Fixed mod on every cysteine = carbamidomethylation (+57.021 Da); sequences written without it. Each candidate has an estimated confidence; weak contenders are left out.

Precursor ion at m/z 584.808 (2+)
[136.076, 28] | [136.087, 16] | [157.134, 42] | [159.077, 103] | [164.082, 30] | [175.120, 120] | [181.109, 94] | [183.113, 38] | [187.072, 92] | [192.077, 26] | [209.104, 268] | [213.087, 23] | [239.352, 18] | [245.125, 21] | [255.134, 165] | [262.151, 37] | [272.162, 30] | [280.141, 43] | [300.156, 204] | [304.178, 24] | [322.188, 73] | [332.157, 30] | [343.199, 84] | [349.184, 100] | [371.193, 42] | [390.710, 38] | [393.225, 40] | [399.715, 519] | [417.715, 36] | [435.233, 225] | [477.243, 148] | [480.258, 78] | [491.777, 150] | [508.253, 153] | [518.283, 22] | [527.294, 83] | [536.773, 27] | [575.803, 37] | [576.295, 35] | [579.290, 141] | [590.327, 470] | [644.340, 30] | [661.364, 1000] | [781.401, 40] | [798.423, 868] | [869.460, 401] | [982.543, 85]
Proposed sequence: [Formyl]-SALAHALQSSR (highly likely)
Molecular formula: C48H81N17O17
Calculated monoisotopic mass: 1167.5996 Da
Bonds covered: 10 of 10
Taxon: Mus musculus
Order taken from the database: none
Matched peaks: a2 = 159.077, y1 = 175.120, int. AH-CO = 181.109, b2 = 187.072, int. AH = 209.104, y2-NH3 = 245.125, y2 = 262.151, a3 = 272.162, int. AHA = 280.141, b3 = 300.156, int. LAH = 322.188, y3-NH3 = 332.157, a4 = 343.199, y3 = 349.184, b4 = 371.193, y7-H2O++ = 390.710, int. ALAH = 393.225, y7++ = 399.715, y8++ = 435.233, y4 = 477.243, a5 = 480.258, y9++ = 491.777, b5 = 508.253, y10++ = 527.294, precursor-H2O++ = 575.803, precursor-NH3++ = 576.295, b6 = 579.290, y5 = 590.327, y6-NH3 = 644.340, y6 = 661.364, y7-NH3 = 781.401, y7 = 798.423, y8 = 869.460, y9 = 982.543

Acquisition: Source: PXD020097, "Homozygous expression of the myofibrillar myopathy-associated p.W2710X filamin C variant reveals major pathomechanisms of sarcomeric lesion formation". Material from Mus musculus was analysed. Conditions of this sample: material: soleus muscle fiber sarcoplasm, laser-microdissected; extract: tryptic digest. For digestion, trypsin was used. The instrument used was Q Exactive.